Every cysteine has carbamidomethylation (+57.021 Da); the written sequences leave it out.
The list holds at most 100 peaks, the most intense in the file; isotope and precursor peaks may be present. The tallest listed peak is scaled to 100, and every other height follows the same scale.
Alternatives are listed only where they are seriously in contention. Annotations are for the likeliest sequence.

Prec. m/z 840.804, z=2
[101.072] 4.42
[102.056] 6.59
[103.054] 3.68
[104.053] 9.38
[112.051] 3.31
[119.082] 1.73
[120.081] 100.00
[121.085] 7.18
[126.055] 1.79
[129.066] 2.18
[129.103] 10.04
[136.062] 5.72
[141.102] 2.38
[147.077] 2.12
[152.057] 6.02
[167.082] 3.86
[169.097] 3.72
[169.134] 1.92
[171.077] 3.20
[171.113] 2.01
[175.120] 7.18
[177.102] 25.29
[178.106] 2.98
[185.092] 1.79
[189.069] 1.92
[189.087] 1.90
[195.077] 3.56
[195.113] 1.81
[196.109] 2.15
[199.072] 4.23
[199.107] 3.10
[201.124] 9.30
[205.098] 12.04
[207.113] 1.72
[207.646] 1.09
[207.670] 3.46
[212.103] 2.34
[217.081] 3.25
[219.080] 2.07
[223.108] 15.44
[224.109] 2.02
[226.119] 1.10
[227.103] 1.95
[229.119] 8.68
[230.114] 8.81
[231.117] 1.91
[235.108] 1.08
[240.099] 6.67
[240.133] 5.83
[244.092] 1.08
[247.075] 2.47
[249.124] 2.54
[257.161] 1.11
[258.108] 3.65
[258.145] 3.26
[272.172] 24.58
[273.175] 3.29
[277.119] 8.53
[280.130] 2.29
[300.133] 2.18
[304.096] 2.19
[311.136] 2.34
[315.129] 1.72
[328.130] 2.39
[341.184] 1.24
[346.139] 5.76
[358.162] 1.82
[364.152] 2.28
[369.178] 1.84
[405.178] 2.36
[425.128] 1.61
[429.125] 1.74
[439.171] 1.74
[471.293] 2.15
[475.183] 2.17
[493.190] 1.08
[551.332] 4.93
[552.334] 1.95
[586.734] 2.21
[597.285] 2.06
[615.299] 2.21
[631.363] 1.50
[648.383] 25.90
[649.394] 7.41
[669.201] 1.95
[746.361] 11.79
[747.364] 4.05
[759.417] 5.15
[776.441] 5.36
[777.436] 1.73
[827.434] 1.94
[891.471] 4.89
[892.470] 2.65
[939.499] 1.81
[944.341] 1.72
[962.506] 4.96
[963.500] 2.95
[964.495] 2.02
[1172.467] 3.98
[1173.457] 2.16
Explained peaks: 223.11 (y2 +FG) | 280.13 (y3 +G) | 229.12 (b2 +VE) | 358.16 (b3 +E) | 615.30 (b5 +KE) | 205.10 (y2-H2O) | 597.29 (b5-H2O) | 1172.47 (b10-H3PO4) | 586.73 (b10-H3PO4²⁺) | 201.12 (a2) | 304.10 (DMG internal) | 102.06 (immonium E) | 104.05 (immonium M) | 120.08 (immonium F) | 121.09 (immonium F M+1) | 224.11 (y2 M+1)
Shortlist:
* VEEKEES[Phospho]DEDMGFG [85%]
Mods: phosphorylation on S7 | Monoisotopic mass: 1679.5910 Da | Measured neutral mass: 1679.593 Da | Cleavage: one end was not made by the enzyme | Order not shown by the fragments: V1-E2, K4-E5, E6-M11, F13-G14

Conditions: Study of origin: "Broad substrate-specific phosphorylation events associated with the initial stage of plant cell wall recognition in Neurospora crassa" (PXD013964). Derived from Neurospora crassa. Sample details: strain: FGSC 2489; genotype: wild type; medium: Vogel's salts, pre-grown on 2% sucrose; treatment: D-glucose; dose: 2 mM; time: 2 minute; extract: IMAC phosphopeptide enrichment. Enzyme: trypsin. Spectra from Q Exactive.